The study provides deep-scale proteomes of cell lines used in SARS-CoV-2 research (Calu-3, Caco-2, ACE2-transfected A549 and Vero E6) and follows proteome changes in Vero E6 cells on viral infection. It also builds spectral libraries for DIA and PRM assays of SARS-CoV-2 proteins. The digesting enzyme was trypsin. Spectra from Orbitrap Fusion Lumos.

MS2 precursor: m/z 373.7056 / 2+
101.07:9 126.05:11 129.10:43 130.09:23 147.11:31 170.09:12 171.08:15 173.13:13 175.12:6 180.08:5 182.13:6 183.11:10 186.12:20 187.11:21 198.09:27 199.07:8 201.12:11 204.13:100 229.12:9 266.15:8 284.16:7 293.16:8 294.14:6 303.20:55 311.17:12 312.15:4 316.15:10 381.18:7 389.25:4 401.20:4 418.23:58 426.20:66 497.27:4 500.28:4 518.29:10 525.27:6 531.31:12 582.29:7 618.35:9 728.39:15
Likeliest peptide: QSIDVGK
Confidence: 0.99
Precursor mass error: -0.5 ppm | Backbone bonds with an ion: 6 of 6 | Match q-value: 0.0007 | Precursor neutral mass: 745.397 Da | Residues whose order the peaks leave open: none
Annotation:
101.07 9 a1
126.05 11 none
129.10 43 y1-H2O
130.09 23 y1-NH3
147.11 31 y1
170.09 12 none
171.08 15 none
173.13 13 internal-SI-CO
175.12 6 none
180.08 5 none
182.13 6 none
183.11 10 internal-SI-H2O
186.12 20 y2-H2O
187.11 21 y2-NH3
198.09 27 b2-H2O
199.07 8 b2-NH3
201.12 11 internal-SI
204.13 100 y2
229.12 9 internal-ID
266.15 8 none
284.16 7 none
293.16 8 none
294.14 6 none
303.20 55 y3
311.17 12 b3-H2O
312.15 4 b3-NH3
316.15 10 internal-SID
381.18 7 none
389.25 4 none
401.20 4 y4-NH3
418.23 58 y4
426.20 66 b4-H2O
497.27 4 none
500.28 4 none
518.29 10 none
525.27 6 b5-H2O
531.31 12 y5
582.29 7 b6-H2O
618.35 9 y6
728.39 15 none